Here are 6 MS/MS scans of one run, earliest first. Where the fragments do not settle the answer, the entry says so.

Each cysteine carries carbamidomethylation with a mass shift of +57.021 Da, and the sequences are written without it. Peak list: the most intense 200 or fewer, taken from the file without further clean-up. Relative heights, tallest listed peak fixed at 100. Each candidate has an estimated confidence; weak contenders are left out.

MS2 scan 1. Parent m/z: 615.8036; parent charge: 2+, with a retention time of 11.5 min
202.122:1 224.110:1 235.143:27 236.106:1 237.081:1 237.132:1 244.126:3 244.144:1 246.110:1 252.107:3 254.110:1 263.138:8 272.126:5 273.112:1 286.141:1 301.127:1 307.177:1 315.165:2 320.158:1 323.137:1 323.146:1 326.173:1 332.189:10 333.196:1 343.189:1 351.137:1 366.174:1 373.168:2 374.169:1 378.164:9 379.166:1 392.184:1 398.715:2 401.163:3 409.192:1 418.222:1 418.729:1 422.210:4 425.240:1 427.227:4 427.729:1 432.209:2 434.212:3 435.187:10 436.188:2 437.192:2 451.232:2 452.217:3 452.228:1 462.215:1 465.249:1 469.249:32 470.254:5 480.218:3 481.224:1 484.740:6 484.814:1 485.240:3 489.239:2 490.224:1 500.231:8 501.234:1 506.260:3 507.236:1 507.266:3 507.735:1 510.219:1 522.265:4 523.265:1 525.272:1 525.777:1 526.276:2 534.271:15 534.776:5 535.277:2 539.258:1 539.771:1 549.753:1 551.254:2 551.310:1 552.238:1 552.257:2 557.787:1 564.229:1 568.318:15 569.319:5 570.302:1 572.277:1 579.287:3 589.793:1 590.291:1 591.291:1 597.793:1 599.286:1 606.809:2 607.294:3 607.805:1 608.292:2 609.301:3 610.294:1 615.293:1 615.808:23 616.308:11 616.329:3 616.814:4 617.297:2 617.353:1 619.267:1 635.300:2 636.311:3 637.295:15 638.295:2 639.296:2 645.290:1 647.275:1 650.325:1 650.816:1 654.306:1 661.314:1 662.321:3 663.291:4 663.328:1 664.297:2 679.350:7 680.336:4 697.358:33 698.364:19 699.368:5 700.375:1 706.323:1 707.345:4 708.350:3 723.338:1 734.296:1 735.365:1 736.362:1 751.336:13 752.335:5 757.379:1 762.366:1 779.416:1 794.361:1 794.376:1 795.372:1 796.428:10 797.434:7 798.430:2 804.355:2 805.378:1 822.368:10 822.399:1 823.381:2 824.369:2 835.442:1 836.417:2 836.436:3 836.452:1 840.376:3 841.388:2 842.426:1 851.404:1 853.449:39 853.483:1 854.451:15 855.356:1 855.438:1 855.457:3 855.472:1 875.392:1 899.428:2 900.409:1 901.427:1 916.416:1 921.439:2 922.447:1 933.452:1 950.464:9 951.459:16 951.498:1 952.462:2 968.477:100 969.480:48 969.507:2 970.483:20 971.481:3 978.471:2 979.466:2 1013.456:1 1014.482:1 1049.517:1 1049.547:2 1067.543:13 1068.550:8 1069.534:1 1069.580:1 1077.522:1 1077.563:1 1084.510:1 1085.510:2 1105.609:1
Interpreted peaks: nothing assigned
Match: no peptide assigned
Observed mass: 1229.593 Da

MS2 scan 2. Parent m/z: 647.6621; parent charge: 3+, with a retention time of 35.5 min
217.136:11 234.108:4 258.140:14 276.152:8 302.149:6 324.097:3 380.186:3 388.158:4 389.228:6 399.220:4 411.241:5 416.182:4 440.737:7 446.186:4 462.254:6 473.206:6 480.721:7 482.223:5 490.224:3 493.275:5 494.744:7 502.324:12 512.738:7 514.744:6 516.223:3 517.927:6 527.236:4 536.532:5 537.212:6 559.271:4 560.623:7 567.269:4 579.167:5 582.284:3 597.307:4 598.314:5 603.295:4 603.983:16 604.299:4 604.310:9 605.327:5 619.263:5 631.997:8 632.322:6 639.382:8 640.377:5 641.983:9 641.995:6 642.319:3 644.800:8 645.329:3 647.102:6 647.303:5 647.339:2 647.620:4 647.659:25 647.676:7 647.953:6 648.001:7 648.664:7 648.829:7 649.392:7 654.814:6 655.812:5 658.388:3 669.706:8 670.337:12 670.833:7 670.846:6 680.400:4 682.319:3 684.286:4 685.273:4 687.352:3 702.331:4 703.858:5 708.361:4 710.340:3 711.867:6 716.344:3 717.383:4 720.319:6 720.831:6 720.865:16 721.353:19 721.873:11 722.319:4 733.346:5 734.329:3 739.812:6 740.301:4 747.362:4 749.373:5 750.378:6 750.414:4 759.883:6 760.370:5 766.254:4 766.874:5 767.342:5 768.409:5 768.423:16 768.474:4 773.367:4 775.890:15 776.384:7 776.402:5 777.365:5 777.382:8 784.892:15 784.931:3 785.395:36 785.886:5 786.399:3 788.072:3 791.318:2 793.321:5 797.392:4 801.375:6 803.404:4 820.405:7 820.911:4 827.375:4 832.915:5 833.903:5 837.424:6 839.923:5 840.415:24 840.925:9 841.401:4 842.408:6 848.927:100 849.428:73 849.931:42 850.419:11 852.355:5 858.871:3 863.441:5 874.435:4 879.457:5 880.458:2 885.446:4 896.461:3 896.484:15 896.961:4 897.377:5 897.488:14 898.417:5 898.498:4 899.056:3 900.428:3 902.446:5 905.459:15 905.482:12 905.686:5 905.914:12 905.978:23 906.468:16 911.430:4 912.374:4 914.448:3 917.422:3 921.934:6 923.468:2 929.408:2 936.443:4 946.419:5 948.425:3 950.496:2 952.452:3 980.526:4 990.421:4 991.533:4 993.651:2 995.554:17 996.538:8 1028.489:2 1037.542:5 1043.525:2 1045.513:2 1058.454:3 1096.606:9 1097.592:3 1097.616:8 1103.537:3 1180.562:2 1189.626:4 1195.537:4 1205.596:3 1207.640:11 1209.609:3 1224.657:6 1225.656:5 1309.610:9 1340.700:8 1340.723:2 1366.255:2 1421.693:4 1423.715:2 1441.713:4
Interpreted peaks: nothing assigned
Match: none found
Observed mass: 1939.964 Da

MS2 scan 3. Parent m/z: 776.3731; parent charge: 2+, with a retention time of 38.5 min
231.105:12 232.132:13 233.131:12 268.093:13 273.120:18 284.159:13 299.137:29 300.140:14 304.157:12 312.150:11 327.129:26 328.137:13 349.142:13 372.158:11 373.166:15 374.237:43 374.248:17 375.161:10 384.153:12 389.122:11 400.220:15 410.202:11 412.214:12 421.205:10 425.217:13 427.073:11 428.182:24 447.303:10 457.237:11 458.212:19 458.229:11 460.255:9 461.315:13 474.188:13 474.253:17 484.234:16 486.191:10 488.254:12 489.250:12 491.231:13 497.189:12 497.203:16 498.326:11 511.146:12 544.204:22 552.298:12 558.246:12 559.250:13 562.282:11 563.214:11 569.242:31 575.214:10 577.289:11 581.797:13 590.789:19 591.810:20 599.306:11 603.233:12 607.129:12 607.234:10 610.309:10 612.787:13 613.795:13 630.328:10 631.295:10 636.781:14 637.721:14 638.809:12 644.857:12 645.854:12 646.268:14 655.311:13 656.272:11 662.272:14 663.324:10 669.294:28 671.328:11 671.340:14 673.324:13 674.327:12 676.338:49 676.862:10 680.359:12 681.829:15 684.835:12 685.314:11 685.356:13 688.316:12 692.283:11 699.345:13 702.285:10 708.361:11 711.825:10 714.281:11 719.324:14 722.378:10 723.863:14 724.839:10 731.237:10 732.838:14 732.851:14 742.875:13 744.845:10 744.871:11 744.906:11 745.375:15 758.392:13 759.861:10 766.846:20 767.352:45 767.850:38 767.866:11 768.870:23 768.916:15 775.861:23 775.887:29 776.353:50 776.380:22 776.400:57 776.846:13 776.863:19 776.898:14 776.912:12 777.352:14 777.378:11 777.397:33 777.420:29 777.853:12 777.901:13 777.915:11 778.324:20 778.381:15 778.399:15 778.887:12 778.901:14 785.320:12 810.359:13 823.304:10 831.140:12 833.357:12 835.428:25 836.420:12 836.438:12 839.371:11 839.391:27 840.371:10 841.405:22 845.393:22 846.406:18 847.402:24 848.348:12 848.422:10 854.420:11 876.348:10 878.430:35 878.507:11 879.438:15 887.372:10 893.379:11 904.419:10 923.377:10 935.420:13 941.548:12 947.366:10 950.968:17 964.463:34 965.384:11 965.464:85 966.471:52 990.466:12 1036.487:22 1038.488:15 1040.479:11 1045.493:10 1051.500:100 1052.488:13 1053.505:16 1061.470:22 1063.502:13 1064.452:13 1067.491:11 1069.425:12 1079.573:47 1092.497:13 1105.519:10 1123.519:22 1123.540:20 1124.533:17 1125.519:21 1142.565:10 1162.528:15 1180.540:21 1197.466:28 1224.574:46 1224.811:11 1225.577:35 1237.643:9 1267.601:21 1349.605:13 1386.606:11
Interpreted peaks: nothing assigned
Match: no reliable match
Observed mass: 1550.732 Da

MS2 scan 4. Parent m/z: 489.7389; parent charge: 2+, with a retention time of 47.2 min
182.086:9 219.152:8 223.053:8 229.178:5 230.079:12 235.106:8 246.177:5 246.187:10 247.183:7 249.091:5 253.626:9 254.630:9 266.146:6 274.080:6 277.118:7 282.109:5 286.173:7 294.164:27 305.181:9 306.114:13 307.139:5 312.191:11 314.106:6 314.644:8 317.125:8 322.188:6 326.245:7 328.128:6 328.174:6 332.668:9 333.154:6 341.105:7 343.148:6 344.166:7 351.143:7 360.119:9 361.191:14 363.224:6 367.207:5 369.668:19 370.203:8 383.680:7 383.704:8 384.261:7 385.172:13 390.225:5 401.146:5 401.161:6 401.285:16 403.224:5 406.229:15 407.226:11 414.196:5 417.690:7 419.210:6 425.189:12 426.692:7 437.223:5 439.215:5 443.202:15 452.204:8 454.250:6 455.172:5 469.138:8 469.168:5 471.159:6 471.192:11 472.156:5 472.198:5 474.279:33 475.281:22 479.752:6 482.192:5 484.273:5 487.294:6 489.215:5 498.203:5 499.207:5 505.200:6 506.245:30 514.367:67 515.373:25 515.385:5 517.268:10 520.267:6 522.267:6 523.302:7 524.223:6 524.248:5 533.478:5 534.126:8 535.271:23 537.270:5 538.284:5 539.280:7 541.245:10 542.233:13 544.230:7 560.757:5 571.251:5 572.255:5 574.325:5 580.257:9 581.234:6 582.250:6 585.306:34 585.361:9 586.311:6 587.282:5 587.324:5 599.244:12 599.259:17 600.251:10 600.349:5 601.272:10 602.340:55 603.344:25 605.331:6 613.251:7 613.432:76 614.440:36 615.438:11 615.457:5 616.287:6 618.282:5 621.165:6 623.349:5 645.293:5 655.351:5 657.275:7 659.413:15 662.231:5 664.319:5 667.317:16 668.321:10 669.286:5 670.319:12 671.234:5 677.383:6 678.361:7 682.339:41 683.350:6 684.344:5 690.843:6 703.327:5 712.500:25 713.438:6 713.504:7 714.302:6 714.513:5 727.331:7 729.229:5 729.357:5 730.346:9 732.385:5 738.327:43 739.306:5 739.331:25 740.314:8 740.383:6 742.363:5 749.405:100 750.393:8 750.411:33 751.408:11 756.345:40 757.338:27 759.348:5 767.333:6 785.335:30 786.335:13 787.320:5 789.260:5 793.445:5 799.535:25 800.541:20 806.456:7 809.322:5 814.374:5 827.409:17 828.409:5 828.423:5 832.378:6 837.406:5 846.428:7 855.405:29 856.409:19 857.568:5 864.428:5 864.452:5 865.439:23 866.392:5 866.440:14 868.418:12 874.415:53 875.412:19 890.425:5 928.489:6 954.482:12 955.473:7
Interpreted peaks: [(474.279, "y3"), (602.340, "y4"), (749.405, "y5"), (864.428, "y6"), (230.079, "b2"), (505.200, "b4"), (618.282, "b5"), (344.166, "y2-NH3"), (585.306, "y4-NH3"), (732.385, "y5-NH3"), (846.428, "y6-H2O"), (360.119, "b3-NH3"), (601.272, "b5-NH3"), (475.281, "y3 isotope"), (586.311, "y4-NH3 isotope"), (603.344, "y4 isotope"), (750.411, "y5 isotope"), (751.408, "y5 2nd isotope")]
Match: NDFQIWR
How sure: doubtful
Observed mass: 977.463 Da
Likely also present: RHPDYSVVLLLR/3 at m/z 489.95, with y3 401.285, b4 506.245, b6 756.345, y7 799.535, b8 954.482

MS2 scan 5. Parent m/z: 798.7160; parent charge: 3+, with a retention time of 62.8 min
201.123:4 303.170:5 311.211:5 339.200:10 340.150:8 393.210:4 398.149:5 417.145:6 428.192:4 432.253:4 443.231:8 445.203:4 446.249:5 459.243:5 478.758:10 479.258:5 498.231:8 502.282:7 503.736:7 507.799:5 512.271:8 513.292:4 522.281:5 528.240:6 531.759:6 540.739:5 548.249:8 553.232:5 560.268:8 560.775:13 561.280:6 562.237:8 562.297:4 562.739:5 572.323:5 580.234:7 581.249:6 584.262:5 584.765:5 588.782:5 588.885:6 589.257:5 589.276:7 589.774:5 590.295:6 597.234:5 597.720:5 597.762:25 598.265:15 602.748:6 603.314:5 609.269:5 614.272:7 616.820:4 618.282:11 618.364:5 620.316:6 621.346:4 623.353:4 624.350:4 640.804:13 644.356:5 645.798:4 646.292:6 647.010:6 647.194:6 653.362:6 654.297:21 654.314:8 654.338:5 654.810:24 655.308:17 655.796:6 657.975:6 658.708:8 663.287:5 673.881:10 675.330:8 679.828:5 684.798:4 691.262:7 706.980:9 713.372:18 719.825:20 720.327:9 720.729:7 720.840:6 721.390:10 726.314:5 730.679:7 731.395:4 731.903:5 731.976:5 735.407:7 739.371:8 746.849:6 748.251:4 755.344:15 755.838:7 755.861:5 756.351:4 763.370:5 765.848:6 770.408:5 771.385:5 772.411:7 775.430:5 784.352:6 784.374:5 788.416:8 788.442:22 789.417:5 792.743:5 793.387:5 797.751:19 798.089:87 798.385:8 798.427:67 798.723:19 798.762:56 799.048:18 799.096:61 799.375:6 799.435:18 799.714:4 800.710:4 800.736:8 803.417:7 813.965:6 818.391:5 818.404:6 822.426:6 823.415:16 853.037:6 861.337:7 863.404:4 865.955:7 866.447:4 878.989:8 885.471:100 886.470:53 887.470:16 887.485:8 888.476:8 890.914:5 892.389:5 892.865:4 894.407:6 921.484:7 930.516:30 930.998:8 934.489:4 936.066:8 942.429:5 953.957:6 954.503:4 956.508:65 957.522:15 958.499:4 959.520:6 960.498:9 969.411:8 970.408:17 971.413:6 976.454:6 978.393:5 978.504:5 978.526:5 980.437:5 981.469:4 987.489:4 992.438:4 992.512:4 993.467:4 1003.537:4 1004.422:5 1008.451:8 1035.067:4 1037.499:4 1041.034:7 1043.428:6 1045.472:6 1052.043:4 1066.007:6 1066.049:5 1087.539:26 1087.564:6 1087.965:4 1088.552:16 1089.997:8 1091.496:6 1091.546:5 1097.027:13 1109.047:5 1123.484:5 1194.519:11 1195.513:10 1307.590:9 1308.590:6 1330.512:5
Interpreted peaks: nothing assigned
Match: unidentified
Observed mass: 2393.126 Da

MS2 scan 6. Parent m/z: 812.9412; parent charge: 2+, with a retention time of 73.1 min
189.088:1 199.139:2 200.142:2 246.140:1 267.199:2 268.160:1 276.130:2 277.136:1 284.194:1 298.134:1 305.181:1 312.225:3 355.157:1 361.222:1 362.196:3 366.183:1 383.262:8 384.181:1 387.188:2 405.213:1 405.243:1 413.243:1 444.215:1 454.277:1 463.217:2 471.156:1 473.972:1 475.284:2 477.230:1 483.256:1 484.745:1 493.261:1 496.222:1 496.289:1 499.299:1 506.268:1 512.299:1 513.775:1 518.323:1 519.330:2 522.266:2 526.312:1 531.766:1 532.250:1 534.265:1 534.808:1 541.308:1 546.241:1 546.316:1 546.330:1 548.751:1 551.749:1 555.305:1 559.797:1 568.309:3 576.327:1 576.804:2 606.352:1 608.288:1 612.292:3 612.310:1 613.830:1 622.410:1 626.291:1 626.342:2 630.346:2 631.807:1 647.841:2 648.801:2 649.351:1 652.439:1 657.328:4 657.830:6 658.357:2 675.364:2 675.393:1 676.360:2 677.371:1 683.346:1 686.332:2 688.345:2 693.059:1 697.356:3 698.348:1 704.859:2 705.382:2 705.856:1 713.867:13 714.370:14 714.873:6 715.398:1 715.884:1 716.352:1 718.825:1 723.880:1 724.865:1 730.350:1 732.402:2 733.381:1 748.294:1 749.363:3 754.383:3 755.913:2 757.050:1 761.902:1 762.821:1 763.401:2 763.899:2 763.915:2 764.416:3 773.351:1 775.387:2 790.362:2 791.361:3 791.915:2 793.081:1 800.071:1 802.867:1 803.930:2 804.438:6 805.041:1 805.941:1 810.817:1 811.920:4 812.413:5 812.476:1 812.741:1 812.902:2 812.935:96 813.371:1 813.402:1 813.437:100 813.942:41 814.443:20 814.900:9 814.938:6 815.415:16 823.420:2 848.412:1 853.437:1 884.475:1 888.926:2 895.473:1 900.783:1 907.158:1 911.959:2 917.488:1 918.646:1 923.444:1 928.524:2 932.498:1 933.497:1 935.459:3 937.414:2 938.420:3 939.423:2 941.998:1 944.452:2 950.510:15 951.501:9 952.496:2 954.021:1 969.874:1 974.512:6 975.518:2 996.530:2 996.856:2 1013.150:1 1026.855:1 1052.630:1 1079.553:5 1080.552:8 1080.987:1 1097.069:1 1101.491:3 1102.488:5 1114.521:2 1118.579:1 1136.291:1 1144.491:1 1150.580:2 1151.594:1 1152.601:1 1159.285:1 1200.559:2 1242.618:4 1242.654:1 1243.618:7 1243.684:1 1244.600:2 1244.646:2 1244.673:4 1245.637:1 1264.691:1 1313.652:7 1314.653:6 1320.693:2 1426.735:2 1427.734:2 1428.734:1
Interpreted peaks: nothing assigned
Match: none found
Observed mass: 1623.868 Da

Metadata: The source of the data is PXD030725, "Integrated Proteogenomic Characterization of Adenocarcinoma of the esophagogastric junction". Organism of origin: Homo sapiens. Sample details: material: esophagogastric junction tissue. Proteins were proteolysed with trypsin. Measured on autoflex.